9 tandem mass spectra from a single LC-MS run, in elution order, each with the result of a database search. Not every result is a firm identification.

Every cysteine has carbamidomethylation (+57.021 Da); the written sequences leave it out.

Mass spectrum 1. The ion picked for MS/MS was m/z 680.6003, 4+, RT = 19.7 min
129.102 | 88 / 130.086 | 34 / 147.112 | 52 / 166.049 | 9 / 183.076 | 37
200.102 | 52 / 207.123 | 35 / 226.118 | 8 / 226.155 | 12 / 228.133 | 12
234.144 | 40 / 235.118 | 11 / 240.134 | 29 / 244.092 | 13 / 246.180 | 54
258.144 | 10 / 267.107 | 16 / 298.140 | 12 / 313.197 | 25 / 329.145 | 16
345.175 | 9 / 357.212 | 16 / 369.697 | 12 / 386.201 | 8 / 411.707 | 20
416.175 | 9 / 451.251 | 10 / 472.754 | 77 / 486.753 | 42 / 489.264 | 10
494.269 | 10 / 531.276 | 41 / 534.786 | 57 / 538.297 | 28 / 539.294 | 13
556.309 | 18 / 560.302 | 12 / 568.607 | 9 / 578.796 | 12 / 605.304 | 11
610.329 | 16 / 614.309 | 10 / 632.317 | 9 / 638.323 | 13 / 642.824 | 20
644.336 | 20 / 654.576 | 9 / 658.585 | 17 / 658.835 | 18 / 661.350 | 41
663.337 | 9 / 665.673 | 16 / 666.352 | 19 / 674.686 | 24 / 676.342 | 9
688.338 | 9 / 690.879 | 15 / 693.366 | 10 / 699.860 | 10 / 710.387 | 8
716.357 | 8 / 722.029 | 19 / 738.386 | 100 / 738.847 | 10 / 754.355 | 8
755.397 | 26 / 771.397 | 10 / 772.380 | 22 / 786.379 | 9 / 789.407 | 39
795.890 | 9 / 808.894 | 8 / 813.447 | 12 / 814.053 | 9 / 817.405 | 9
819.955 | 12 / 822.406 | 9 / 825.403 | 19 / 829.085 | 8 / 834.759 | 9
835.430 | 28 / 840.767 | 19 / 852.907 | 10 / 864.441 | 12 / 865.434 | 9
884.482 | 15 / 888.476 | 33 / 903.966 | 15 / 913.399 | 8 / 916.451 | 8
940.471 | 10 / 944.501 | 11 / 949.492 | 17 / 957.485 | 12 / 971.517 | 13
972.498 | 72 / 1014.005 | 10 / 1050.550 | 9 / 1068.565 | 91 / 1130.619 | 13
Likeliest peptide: AQEKVHEMEKEHLNKVQTANEVK, probability 99%
Chemical formula: C115H191N35O39S
Calculated monoisotopic mass: 2718.3759 Da
Precursor neutral mass: 2718.372 Da
Fragment annotation:
- 129.102: y1-H2O
- 130.086: y1-NH3
- 147.112: y1
- 183.076: b2-NH3
- 200.102: b2
- 246.180: y2
- 329.145: b3
- 357.212: y3-H2O
- 386.201: y7-H2O^2
- 411.707: b7^2
- 416.175: internal TANE
- 489.264: y4
- 494.269: internal EKVH
- 538.297: b5-H2O
- 556.309: b5
- 560.302: y5
- 568.607: b14^3
- 644.336: b16^3
- 661.350: y6
- 676.342: y17^3
- 690.879: y12^2
- 693.366: b6
- 722.029: y18^3
- 738.847: b12^2
- 755.397: y13^2
- 771.397: y7-H2O
- 772.380: y7-NH3
- 786.379: b13-H2O^2
- 789.407: y7
- 822.406: b7
- 825.403: b21^3
- 840.767: y21^3
- 888.476: y8
- 916.451: b15^2
- 949.492: y16^2
- 957.485: b16-NH3^2
- 1014.005: y17^2
- 1130.619: y10

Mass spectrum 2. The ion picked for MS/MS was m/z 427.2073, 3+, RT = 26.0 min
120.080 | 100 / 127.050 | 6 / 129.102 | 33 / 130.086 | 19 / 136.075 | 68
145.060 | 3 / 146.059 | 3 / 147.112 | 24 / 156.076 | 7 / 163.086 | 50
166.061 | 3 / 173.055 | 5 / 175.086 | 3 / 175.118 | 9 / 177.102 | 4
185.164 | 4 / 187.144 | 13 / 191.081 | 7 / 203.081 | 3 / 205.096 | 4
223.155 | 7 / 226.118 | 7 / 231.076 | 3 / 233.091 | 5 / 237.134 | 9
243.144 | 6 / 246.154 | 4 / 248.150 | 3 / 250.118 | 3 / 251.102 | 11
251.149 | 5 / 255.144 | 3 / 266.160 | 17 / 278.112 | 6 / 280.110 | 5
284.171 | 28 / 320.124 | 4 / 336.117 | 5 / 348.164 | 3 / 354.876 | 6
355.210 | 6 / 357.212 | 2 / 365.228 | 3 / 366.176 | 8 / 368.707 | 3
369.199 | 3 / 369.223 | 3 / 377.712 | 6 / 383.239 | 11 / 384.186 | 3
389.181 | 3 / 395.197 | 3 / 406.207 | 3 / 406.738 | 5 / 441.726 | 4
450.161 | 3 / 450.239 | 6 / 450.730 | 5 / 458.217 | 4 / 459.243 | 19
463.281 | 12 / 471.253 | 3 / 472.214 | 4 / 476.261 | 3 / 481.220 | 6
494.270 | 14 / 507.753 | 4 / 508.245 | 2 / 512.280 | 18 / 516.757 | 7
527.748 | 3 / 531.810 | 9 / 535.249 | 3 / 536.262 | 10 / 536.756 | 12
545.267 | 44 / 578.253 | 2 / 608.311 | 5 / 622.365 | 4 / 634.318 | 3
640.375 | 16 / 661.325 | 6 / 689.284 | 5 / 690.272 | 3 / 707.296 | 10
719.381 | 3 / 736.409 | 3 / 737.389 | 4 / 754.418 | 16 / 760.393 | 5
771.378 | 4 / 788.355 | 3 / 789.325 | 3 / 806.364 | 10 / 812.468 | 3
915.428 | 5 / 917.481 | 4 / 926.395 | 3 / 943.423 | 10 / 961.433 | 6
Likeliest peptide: [+43.0058]-FGDYNKEVHK, probability 99%
Chemical formula: C57H82N16O18
Calculated monoisotopic mass: 1278.5993 Da
Precursor neutral mass: 1278.600 Da
Fragment annotation:
- 120.080: imm F
- 129.102: y1-H2O
- 130.086: y1-NH3
- 136.075: imm Y
- 145.060: internal GD-CO
- 147.112: y1
- 163.086: a1
- 173.055: internal GD
- 191.081: b1
- 237.134: internal VH
- 243.144: internal NK
- 250.118: internal YN-CO
- 266.160: y2-H2O
- 278.112: internal YN
- 284.171: y2
- 336.117: internal GDY
- 348.164: internal EVH-H2O
- 357.212: internal KEV
- 365.228: y3-H2O
- 366.176: internal EVH
- 368.707: y6-H2O^2
- 369.199: y6-NH3^2
- 377.712: y6^2
- 383.239: y3
- 406.207: internal YNK
- 450.161: internal GDYN
- 450.239: y7-H2O^2
- 450.730: y7-NH3^2
- 459.243: y7^2
- 471.253: internal NKEV
- 494.270: y4-H2O
- 507.753: y8-H2O^2
- 508.245: y8-NH3^2
- 512.280: y4
- 516.757: y8^2
- 535.249: internal YNKE
- 536.262: y9-H2O^2
- 536.756: y9-NH3^2
- 545.267: y9^2
- 622.365: y5-H2O
- 640.375: y5
- 736.409: y6-H2O
- 737.389: y6-NH3
- 754.418: y6
- 917.481: y7

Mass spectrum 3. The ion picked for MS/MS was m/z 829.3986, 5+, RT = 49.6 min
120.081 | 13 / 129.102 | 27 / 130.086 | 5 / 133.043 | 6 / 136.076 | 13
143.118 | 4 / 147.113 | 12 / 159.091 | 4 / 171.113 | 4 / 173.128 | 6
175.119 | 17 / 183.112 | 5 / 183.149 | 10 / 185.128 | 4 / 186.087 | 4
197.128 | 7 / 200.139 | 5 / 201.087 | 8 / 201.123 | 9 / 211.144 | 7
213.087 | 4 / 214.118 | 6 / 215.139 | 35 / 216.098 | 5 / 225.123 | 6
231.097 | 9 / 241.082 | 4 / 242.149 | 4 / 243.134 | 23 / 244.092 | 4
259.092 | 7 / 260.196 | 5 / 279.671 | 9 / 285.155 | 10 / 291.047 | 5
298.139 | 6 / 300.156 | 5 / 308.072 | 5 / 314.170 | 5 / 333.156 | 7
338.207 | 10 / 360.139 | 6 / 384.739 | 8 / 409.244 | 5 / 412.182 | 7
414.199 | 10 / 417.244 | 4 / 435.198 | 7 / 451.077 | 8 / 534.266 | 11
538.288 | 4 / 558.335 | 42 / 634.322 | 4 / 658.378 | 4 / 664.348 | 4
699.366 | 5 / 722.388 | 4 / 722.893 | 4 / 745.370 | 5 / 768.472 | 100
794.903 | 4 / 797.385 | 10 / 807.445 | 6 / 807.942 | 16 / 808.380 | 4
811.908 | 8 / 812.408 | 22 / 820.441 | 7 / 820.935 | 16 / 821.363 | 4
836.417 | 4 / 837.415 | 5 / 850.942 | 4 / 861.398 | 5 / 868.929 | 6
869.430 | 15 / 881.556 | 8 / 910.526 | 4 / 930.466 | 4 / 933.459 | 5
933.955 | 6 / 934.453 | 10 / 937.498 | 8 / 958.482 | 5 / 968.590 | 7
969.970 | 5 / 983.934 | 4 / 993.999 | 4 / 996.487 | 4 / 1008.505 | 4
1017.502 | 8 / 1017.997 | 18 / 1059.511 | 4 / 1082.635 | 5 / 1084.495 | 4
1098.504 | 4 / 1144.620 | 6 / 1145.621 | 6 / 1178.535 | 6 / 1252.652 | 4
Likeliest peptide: ELIAEAKAEVTEEVEDGKEEDEEEETENSLPIPASKR, probability 60%
Precursor neutral mass: 4141.957 Da
Fragment annotation:
- 175.119: y1
- 215.139: a2
- 225.123: b2-H2O
- 243.134: b2
- 279.671: y5^2
- 300.156: internal AEV
- 314.170: internal IAE
- 338.207: b3-H2O
- 360.139: internal TEE
- 384.739: y7^2
- 409.244: b4-H2O
- 538.288: b5-H2O
- 558.335: y5
- 634.322: b12-NH3^2
- 768.472: y7
- 812.408: b15-H2O^2
- 881.556: y8
- 937.498: b9-H2O
- 968.590: y9
- 1082.635: y10

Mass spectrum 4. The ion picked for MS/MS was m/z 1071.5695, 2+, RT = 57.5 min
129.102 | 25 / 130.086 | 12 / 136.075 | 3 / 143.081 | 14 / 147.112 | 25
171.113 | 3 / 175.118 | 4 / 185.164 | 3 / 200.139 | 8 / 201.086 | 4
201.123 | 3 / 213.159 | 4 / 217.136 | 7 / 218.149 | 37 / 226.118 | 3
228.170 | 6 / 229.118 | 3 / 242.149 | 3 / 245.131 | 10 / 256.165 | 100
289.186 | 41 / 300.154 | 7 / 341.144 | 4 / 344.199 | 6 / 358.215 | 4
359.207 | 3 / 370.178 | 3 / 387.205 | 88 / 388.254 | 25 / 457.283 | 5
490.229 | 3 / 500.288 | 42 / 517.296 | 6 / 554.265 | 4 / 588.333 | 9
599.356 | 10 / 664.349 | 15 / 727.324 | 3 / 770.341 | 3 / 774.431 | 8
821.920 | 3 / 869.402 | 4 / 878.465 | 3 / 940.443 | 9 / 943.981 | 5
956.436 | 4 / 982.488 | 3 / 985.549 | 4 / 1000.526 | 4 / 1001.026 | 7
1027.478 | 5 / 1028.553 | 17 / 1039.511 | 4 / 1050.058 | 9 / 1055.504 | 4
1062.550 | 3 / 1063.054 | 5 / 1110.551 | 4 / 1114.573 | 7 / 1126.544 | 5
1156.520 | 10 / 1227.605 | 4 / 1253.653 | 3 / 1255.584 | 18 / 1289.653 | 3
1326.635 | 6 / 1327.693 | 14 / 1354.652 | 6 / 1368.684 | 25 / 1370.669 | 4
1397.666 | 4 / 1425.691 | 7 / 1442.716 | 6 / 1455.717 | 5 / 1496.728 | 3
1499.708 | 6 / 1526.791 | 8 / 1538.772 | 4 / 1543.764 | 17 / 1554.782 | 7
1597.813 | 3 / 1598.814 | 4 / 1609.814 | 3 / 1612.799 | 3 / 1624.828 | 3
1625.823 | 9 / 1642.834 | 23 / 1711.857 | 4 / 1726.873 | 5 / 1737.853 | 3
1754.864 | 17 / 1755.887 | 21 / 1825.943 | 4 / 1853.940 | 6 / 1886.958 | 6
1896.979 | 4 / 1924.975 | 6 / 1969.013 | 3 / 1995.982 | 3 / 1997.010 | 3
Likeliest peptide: [+43.0058]-VIMIVTDGRPQDSVAEVAAK, probability 99%
Chemical formula: C91H156N26O31S
Calculated monoisotopic mass: 2141.1151 Da
Precursor neutral mass: 2141.124 Da
Fragment annotation:
- 129.102: y1-H2O
- 130.086: y1-NH3
- 143.081: b1
- 147.112: y1
- 171.113: internal VA
- 185.164: internal IV-CO
- 200.139: y2-H2O
- 201.086: internal AE
- 201.123: y2-NH3
- 213.159: internal IV
- 217.136: internal IM-CO
- 218.149: y2
- 226.118: internal PQ
- 228.170: a2
- 229.118: internal EV
- 242.149: internal VAA
- 245.131: internal IM
- 256.165: b2
- 289.186: y3
- 300.154: internal VAE
- 341.144: internal PQD
- 344.199: internal MIV
- 358.215: internal IMI
- 359.207: a3
- 387.205: b3
- 388.254: y4
- 457.283: internal IMIV
- 500.288: b4
- 517.296: y5
- 588.333: y6
- 599.356: b5
- 664.349: y13^2
- 774.431: y8
- 821.920: y16^2
- 878.465: y17^2
- 943.981: y18^2
- 1000.526: y19^2
- 1001.026: y19^2 13C
- 1028.553: b9
- 1062.550: prec-H2O^2
- 1063.054: prec-NH3^2
- 1114.573: y11
- 1253.653: b11
- 1327.693: y13
- 1368.684: b12
- 1425.691: y14-NH3
- 1442.716: y14
- 1455.717: b13
- 1526.791: a14
- 1543.764: y15
- 1554.782: b14
- 1624.828: y16-H2O
- 1625.823: b15
- 1642.834: y16
- 1726.873: a16
- 1737.853: b16-NH3
- 1754.864: b16
- 1825.943: a17
- 1853.940: b17
- 1886.958: y18
- 1896.979: a18
- 1924.975: b18

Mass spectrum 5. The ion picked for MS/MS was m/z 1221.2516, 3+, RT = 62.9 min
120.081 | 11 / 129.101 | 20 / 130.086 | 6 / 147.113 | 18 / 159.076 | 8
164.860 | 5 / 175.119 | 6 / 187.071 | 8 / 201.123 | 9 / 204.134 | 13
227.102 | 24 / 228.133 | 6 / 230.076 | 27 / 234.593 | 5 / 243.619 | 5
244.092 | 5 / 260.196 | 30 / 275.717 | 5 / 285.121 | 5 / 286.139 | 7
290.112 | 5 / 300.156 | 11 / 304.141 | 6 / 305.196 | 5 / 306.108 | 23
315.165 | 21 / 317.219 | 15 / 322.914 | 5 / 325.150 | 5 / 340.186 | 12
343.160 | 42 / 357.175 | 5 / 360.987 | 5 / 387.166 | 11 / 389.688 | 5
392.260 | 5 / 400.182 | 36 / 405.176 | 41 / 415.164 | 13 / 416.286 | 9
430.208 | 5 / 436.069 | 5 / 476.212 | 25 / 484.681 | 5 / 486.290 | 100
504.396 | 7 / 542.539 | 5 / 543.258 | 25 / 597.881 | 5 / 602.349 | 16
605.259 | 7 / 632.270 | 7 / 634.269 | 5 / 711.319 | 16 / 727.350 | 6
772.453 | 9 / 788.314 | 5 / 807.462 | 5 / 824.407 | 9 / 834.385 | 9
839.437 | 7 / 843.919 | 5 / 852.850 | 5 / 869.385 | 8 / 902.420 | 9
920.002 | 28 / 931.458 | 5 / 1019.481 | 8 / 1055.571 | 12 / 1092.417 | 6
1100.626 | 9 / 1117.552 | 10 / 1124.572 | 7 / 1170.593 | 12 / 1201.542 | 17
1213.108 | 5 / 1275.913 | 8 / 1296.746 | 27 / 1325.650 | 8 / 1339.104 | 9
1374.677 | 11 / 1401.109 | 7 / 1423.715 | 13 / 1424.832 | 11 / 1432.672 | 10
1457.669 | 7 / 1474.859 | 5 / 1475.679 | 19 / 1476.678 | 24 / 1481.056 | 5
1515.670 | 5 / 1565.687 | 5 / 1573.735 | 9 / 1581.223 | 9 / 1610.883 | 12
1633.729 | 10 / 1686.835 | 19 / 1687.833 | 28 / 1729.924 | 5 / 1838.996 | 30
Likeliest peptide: [+43.0058]-ADIGTPSNFQHIGHVGWDPNTGFDLNNLDPELK, probability 90%
Chemical formula: C162H237N45O53
Calculated monoisotopic mass: 3660.7233 Da
Precursor neutral mass: 3660.733 Da
Fragment annotation:
- 120.081: imm F
- 129.101: y1-H2O
- 130.086: y1-NH3
- 147.113: y1
- 230.076: b2
- 260.196: y2
- 286.139: internal DIG
- 315.165: a3
- 325.150: b3-H2O
- 340.186: internal PEL
- 343.160: b3
- 400.182: b4
- 486.290: y4
- 632.270: internal PNTGFD
- 711.319: internal PSNFQH
- 843.919: y15^2
- 1055.571: y9
- 1170.593: y10
- 1374.677: y12
- 1686.835: y15
- 1687.833: y15 13C

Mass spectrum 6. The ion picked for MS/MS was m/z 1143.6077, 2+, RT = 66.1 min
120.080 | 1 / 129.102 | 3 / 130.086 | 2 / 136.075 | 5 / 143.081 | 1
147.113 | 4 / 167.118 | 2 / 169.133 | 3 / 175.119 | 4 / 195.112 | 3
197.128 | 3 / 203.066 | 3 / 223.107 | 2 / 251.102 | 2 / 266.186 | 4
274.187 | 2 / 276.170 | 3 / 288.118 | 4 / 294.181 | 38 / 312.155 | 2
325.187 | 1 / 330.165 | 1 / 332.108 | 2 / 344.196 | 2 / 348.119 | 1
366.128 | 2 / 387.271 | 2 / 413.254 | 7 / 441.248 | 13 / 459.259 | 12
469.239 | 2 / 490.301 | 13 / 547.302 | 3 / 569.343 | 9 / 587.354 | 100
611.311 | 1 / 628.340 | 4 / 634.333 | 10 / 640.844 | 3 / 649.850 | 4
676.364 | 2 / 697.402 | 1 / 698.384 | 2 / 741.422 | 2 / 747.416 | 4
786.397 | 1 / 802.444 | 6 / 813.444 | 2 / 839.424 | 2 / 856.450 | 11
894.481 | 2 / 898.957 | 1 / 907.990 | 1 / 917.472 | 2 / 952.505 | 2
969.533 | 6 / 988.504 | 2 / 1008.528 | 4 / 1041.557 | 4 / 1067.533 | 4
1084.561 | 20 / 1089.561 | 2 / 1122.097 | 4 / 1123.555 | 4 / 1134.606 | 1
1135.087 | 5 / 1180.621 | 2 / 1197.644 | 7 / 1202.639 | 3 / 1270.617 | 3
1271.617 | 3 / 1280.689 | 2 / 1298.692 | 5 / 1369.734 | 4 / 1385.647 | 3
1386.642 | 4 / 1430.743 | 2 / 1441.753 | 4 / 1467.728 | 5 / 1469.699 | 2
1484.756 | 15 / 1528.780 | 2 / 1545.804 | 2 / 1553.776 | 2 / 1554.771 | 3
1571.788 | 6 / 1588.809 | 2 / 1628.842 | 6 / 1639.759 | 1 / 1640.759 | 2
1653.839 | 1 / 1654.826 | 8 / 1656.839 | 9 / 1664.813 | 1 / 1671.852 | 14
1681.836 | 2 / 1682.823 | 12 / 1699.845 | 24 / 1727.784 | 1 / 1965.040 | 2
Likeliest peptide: [+43.0058]-VSLERLDLDLTADSQPPVFK, probability 99%
Chemical formula: C101H164N26O34
Calculated monoisotopic mass: 2285.1903 Da
Precursor neutral mass: 2285.201 Da
Fragment annotation:
- 120.080: imm F
- 129.102: y1-H2O
- 130.086: y1-NH3
- 143.081: b1
- 147.113: y1
- 167.118: internal PP-CO
- 169.133: internal PV-CO
- 195.112: internal PP
- 197.128: internal PV
- 203.066: internal DS
- 276.170: y2-H2O
- 288.118: internal TAD
- 294.181: y2
- 312.155: internal SLE-H2O
- 325.187: b3-H2O
- 330.165: internal SLE
- 344.196: internal PVF
- 441.248: internal PPVF
- 490.301: y4
- 587.354: y5
- 611.311: b5-NH3
- 628.340: b5
- 640.844: b11-H2O^2
- 649.850: b11^2
- 676.364: b12-H2O^2
- 698.384: y6-NH3
- 741.422: b6
- 786.397: b14^2
- 802.444: y7
- 839.424: b7-NH3
- 856.450: b7
- 898.957: b16^2
- 907.990: y16^2
- 917.472: y8
- 952.505: b8-NH3
- 969.533: b8
- 988.504: y9
- 1067.533: b9-NH3
- 1084.561: b9
- 1089.561: y10
- 1135.087: prec-NH3^2
- 1180.621: b10-NH3
- 1197.644: b10
- 1202.639: y11
- 1280.689: b11-H2O
- 1298.692: b11
- 1369.734: b12
- 1430.743: y13
- 1467.728: b13-NH3
- 1484.756: b13
- 1553.776: b14-H2O
- 1554.771: b14-NH3
- 1571.788: b14
- 1671.852: a15
- 1681.836: b15-H2O
- 1682.823: b15-NH3
- 1699.845: b15

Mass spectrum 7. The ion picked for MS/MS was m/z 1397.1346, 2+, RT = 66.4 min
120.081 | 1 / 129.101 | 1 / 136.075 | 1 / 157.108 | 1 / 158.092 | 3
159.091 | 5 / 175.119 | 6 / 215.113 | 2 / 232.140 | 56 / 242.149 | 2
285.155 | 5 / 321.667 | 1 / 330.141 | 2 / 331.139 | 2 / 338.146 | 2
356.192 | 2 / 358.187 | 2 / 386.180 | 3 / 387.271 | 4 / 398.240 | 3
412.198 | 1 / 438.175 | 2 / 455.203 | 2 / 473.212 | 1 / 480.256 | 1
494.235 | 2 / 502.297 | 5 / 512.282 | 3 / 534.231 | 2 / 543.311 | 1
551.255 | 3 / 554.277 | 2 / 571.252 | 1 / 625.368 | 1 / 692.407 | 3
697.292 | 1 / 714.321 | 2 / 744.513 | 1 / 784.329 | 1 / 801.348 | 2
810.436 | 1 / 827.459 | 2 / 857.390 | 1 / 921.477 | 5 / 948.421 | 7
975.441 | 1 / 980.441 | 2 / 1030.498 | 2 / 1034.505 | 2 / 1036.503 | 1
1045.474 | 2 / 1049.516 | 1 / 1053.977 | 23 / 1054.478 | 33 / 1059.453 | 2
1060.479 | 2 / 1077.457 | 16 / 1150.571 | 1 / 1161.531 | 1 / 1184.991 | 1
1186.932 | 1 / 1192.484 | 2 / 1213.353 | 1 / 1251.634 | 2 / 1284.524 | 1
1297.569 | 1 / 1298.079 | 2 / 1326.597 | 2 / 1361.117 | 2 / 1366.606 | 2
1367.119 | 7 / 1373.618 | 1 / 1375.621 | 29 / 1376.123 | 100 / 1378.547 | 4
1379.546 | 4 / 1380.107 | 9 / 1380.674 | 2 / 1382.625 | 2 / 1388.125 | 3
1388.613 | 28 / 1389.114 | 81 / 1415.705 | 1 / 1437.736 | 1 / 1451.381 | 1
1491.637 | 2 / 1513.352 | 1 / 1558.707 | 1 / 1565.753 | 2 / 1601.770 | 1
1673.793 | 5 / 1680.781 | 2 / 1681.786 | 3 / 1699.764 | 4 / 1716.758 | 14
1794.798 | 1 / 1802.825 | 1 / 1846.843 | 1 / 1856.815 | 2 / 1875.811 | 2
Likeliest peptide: [+43.0058]-VGWSVDFSRPQLGEDEFSYGFDGR, probability 99%
Chemical formula: C125H173N33O41
Calculated monoisotopic mass: 2792.2467 Da
Precursor neutral mass: 2792.255 Da
Fragment annotation:
- 120.081: imm F
- 136.075: imm Y
- 157.108: y1-H2O
- 158.092: y1-NH3
- 159.091: imm W
- 175.119: y1
- 215.113: y2-NH3
- 232.140: y2
- 330.141: y3-NH3
- 331.139: internal GWS
- 358.187: a3
- 386.180: b3
- 455.203: b4-H2O
- 473.212: b4
- 494.235: y4
- 534.231: y5-NH3
- 551.255: y5
- 554.277: b5-H2O
- 697.292: y6-NH3
- 714.321: y6
- 784.329: y7-NH3
- 801.348: y7
- 948.421: y8
- 980.441: y17^2
- 1045.474: y18-NH3^2
- 1053.977: y18^2
- 1054.478: y18^2 13C
- 1059.453: y9-H2O
- 1060.479: b9-NH3
- 1077.457: y9
- 1192.484: y10
- 1297.569: y22^2
- 1298.079: y22^2 13C
- 1378.547: y12
- 1379.546: y12 13C
- 1388.125: prec-H2O^2
- 1388.613: prec-NH3^2
- 1389.114: prec-NH3^2 13C
- 1415.705: b12
- 1491.637: y13
- 1601.770: b14
- 1699.764: b15-NH3
- 1716.758: y15

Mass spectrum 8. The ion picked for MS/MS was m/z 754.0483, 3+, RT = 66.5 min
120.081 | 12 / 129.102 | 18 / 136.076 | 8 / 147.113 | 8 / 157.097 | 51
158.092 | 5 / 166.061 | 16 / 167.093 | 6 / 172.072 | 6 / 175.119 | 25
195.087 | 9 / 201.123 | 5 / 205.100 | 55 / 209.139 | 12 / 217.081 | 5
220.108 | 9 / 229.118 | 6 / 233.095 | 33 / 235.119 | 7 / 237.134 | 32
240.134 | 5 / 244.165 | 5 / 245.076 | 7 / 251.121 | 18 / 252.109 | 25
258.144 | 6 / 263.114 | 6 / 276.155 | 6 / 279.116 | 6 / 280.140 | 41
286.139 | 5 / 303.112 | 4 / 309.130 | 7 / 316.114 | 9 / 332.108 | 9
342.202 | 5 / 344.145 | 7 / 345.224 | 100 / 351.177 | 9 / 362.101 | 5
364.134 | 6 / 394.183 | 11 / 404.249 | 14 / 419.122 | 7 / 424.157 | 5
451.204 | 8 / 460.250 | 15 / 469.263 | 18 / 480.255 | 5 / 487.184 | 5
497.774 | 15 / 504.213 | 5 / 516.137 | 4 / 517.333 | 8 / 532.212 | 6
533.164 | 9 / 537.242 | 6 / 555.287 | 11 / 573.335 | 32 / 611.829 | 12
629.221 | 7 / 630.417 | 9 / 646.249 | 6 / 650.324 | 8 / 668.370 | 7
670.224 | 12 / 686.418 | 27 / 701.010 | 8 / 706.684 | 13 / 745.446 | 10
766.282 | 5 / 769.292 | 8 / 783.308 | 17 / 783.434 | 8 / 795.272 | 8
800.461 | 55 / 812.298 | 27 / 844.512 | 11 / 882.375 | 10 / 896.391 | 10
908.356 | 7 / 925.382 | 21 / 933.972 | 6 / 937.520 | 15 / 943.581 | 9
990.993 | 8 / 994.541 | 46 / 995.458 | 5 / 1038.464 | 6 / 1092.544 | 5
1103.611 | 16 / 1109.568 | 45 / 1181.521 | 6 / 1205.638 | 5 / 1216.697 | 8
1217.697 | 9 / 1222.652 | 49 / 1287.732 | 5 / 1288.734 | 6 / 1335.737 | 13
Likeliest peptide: [+43.0058]-VHNGMDDLILDGHNILDGLR, probability 99%
Chemical formula: C95H154N30O32S
Calculated monoisotopic mass: 2259.1066 Da
Precursor neutral mass: 2259.123 Da
Fragment annotation:
- 158.092: y1-NH3
- 167.093: internal GH-CO
- 172.072: internal NG
- 175.119: y1
- 195.087: internal GH
- 201.123: internal DL-CO
- 229.118: internal DL
- 252.109: internal HN
- 280.140: b2
- 286.139: internal LDG
- 303.112: internal NGM
- 309.130: internal HNG
- 342.202: internal DLI
- 344.145: internal DDL
- 345.224: y3
- 362.101: internal MDD
- 394.183: b3
- 419.122: internal GMDD
- 424.157: internal DGHN
- 451.204: b4
- 460.250: y4
- 469.263: y8^2
- 497.774: y9^2
- 555.287: y10^2
- 573.335: y5
- 611.829: y11^2
- 668.370: y12^2
- 686.418: y6
- 706.684: y19^3
- 783.434: y7-NH3
- 795.272: b7-NH3
- 800.461: y7
- 812.298: b7
- 908.356: b8-NH3
- 925.382: b8
- 933.972: y17^2
- 937.520: y8
- 990.993: y18^2
- 994.541: y9
- 1038.464: b9
- 1092.544: y10-NH3
- 1109.568: y10
- 1222.652: y11
- 1335.737: y12

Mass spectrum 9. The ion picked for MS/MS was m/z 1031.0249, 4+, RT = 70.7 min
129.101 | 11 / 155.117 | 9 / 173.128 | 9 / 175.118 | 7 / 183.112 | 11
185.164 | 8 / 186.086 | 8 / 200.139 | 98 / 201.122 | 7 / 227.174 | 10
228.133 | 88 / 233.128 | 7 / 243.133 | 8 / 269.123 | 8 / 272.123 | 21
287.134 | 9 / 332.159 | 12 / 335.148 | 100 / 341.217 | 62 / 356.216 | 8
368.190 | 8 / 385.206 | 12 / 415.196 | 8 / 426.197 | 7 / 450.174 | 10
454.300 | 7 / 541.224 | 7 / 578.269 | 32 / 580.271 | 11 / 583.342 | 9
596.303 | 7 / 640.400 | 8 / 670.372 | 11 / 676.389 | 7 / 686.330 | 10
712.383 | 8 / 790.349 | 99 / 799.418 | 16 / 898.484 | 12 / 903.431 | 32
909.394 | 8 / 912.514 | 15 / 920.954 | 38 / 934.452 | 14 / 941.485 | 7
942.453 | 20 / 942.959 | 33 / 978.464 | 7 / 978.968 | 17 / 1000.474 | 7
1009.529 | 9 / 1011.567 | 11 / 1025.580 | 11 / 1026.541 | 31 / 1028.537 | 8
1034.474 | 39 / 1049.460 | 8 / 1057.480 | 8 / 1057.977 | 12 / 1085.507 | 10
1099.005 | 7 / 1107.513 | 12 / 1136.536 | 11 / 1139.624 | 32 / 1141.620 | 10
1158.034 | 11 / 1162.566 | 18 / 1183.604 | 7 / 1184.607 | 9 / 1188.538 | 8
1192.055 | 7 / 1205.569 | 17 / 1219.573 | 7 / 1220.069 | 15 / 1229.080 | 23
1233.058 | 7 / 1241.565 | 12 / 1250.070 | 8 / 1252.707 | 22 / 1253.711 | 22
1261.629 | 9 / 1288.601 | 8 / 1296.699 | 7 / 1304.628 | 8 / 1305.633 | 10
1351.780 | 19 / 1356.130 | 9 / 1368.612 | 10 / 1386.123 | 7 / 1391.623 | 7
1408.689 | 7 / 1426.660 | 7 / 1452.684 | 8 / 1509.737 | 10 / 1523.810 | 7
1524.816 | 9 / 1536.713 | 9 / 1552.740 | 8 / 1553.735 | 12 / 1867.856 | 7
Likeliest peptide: NIILEEGKEILVGDVGQTVDDPYATFVK[+43.0058]MLPDKDCR, probability 99%
Chemical formula: C180H290N46O60S2
Calculated monoisotopic mass: 4120.0497 Da
Precursor neutral mass: 4120.070 Da
Fragment annotation:
- 173.128: internal TV-CO
- 175.118: y1
- 183.112: internal TV-H2O
- 186.086: internal GQ
- 200.139: a2
- 201.122: internal TV
- 227.174: internal II
- 228.133: b2
- 243.133: internal LE
- 269.123: internal GQT-H2O
- 272.123: internal VGD
- 287.134: internal GQT
- 332.159: internal PYA
- 335.148: y2
- 341.217: b3
- 356.216: internal ILE
- 385.206: internal LVGD
- 450.174: y3
- 454.300: b4
- 578.269: y4
- 580.271: internal PYATF
- 583.342: b5
- 676.389: b12^2
- 712.383: b6
- 790.349: y6
- 903.431: y7
- 942.453: y15^2
- 942.959: y15^2 13C
- 1026.541: b9
- 1034.474: y8
- 1057.480: y17^2
- 1057.977: y17^2 13C
- 1139.624: b10
- 1188.538: y9-NH3
- 1205.569: y9
- 1241.565: y21-NH3^2
- 1250.070: y21^2
- 1252.707: b11
- 1253.711: b11 13C
- 1304.628: y10
- 1305.633: y10 13C
- 1351.780: b12
- 1426.660: y25-NH3^2
- 1523.810: b14
- 1524.816: b14 13C
- 1552.740: y12
- 1553.735: y12 13C

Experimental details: The sample comes from Homo sapiens. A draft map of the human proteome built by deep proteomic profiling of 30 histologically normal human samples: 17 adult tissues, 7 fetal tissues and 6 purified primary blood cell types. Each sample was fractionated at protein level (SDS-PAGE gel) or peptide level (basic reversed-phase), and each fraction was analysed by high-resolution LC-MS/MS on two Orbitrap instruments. Sample conditions: clinical group: histologically normal; time: fetal; material: testis; extract: basic reversed-phase peptide fractionation; method: basic reversed-phase fractionation, LTQ Orbitrap Elite; fraction: 29. Peptides were produced with trypsin as the protease. The data were collected using HCD fragmentation.